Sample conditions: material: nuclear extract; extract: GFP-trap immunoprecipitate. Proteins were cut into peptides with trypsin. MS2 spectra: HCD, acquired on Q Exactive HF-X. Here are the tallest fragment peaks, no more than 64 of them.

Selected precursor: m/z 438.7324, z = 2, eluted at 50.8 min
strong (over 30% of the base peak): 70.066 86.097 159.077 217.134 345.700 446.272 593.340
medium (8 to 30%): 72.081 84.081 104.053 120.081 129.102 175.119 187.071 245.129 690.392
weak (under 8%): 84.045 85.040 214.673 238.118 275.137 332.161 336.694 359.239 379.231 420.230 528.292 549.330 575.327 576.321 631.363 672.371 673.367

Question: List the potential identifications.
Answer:
1. DAPFSALR	almost certain

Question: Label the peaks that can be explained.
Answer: Imm-P 70.066; Imm-L/I 86.097; Imm-F 120.081; a2 159.077; y1 175.119; b2 187.071; int(PF-CO) 217.134; int(PF) 245.129; int(PFS) 332.161; y6-H2O++ 336.694; y6++ 345.700; y3 359.239; y4 446.272; y5-H2O 575.327; y5 593.340; y6-NH3 673.367; y6 690.392

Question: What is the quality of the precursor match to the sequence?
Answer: The calculated value is m/z 438.7323, and the resulting error is +0.1 ppm.

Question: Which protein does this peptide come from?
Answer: A-kinase anchoring protein 17A (Akap17a, A0AAA9WW07), residues 63 to 70.

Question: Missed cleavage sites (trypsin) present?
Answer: Zero.